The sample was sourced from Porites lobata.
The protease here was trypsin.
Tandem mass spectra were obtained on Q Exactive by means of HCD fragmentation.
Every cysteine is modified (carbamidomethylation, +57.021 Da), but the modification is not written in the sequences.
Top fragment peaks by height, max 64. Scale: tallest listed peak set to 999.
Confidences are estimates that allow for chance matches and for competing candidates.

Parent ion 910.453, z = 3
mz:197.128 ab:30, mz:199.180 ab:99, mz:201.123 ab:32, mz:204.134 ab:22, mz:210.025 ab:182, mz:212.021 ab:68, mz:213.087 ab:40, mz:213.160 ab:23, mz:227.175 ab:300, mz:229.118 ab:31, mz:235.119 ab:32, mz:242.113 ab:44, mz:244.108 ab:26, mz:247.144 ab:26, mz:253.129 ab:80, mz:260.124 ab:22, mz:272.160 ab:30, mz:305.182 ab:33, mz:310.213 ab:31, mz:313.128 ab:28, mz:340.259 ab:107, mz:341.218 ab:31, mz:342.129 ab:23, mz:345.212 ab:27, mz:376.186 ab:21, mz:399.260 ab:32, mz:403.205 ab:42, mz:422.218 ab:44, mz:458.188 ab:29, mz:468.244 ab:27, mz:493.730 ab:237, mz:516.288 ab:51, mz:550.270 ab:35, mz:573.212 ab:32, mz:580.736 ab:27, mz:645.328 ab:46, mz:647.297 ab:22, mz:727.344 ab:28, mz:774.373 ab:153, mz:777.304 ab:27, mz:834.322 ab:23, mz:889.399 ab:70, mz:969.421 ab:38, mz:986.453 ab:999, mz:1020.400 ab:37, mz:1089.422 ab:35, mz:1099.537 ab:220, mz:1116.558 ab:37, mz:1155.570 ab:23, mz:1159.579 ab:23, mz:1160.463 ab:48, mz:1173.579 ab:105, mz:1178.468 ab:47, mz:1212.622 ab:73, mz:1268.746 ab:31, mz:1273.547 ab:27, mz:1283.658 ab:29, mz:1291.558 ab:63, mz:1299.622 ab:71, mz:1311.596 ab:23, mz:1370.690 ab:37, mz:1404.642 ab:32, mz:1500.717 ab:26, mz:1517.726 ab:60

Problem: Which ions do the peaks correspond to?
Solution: a2+ (199.18), internal-PD (213.09), b2+ (227.18), internal-GW (244.11), internal-SAI (272.16), b3+ (340.26), internal-PDE (342.13), y3+ (403.21), internal-PGTSD (458.19), y8++ (493.73), y4+ (516.29), y9++ (550.27), internal-PGTSDD (573.21), y5+ (645.33), y6+ (774.37), y7+ (889.40), y8-NH3+ (969.42), y8+ (986.45), y9+ (1099.54), b11+ (1116.56), b12-H2O+ (1155.57), b12+ (1173.58), y10+ (1212.62), y11+ (1283.66), y24-H2O++ (1299.62), y12+ (1370.69), b15+ (1517.73)

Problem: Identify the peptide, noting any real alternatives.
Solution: ILLPGTSDDGFGWSAIIPDEELNNR
Assignment confidence: near certain